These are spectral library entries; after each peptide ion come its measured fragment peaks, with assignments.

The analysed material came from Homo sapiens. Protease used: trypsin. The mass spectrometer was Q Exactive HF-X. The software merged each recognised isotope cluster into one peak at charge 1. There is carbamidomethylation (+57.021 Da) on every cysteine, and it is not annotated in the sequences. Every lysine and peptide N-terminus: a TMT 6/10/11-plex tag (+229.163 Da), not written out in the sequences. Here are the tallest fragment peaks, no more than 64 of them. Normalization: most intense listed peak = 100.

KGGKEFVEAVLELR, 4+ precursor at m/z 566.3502
102.055 / 5 imm E
112.087 / 3 imm R-NH3
116.071 / 4
156.113 / 4
158.093 / 10 y1-NH3
175.119 / 32 y1
214.255 / 3
215.140 / 3 internal LE-CO
230.171 / 18 intact tag
243.135 / 5 internal LE
271.177 / 8 y2-NH3
288.204 / 55 y2
417.246 / 4 y3
530.331 / 9 y4
559.435 / 4 a1
587.429 / 4 b1
629.400 / 6 y5
700.437 / 11 y6
829.480 / 11 y7
928.549 / 5 y8
977.081 / 5
1002.654 / 3
1030.648 / 6
1030.736 / 3
1033.657 / 3
1075.617 / 5 y9
1149.722 / 6
1152.730 / 4
1159.778 / 9 a5
1178.720 / 9
1187.774 / 25 b5
1250.799 / 6
1278.792 / 9
1306.848 / 17 a6
1334.843 / 26 b6
1405.916 / 13 a7
1406.832 / 11
1433.912 / 18 b7
1477.869 / 14
1518.965 / 3
1534.960 / 17 a8
1562.955 / 77 b8
1576.937 / 9
1605.998 / 10 a9
1633.992 / 87 b9
1675.962 / 5 y13
1690.022 / 3
1705.066 / 8 a10
1733.061 / 32 b10
1819.065 / 6
1846.145 / 6 b11
1877.094 / 3
1931.115 / 3
1936.128 / 3
1948.134 / 22
1954.150 / 11
1976.190 / 6
2034.224 / 6
2088.242 / 4
2091.245 / 3
2106.261 / 100
2135.257 / 3
2245.376 / 3
2262.384 / 82 precursor
How sure: very strong

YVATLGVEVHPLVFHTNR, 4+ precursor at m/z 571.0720
101.071 / 7
102.055 / 6 imm E
110.072 / 100 imm H
120.081 / 21 imm F
124.076 / 5
136.076 / 8 imm Y
157.098 / 16 internal GV
166.062 / 8
175.119 / 17 y1
183.150 / 11 internal PL-CO
187.145 / 7
201.124 / 5 internal VE-CO
209.140 / 5 internal VH-CO
211.145 / 13 internal PL
229.119 / 5 internal VE
230.171 / 54 intact tag
235.120 / 9 internal HP
237.135 / 9 internal VH
247.636 / 10
248.181 / 8
285.135 / 5 internal FH
286.141 / 18 internal GVE
310.214 / 5 internal PLV
330.193 / 6
343.255 / 8
348.167 / 6 internal EVH-H2O
365.240 / 8 a1
366.178 / 9 internal EVH
376.277 / 12
386.261 / 5
390.211 / 11 y3
393.234 / 42 b1
430.233 / 12
464.308 / 8 a2
473.330 / 11
492.303 / 55 b2
494.273 / 7
519.810 / 6
522.268 / 6
527.269 / 11 y4
535.346 / 5 a3
563.341 / 60 b3
620.362 / 8
636.394 / 8 a4
646.378 / 29 b4-H2O
664.389 / 45 b4
674.338 / 18 y5
773.407 / 16 y6
834.495 / 20 b6
886.491 / 6 y7
966.523 / 9 y8-NH3
983.545 / 94 y8
985.621 / 5
987.627 / 6
1102.594 / 15 y9-H2O
1113.742 / 5
1120.605 / 17 y9
1123.665 / 11
1141.743 / 68
1424.919 / 4
1484.963 / 5
1511.954 / 5
1529.983 / 5
1737.147 / 11
How sure: very strong

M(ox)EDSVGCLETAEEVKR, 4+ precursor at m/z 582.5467
101.071 / 11
102.055 / 49 imm E
110.072 / 44
120.081 / 13
133.043 / 18 imm C(cam)
136.076 / 33
152.071 / 8
155.082 / 12
171.023 / 9
175.120 / 76 y1
199.108 / 9
209.140 / 10
213.088 / 11
218.060 / 22
227.103 / 9
230.171 / 100 intact tag
237.135 / 10
246.128 / 12
248.182 / 14
279.081 / 45
288.204 / 25
296.137 / 11
307.076 / 12
338.183 / 9
376.277 / 65
377.207 / 10 b1
389.205 / 12
425.264 / 22
436.119 / 16
473.330 / 15
475.346 / 9
506.250 / 9 b2
512.295 / 47
530.351 / 10
551.244 / 19
557.279 / 29 b3-CH4SO
561.358 / 41
566.305 / 9
576.393 / 11
586.376 / 30 internal EVK
621.276 / 23 b3
627.405 / 23
631.448 / 9 y3
644.311 / 24 b4-CH4SO
666.370 / 16
690.299 / 24 b4-H2O
705.437 / 9
708.309 / 50 b4
714.377 / 21
730.371 / 15
760.490 / 12 y4
761.372 / 9
814.490 / 18
864.401 / 8 b6
960.372 / 11
1061.619 / 54 y7
1100.712 / 11
1172.651 / 20 y8-H2O
1190.662 / 68 y8
1303.744 / 49 y9
1363.670 / 10
1463.776 / 14 y10
1520.800 / 42 y11
1746.447 / 32
How sure: very strong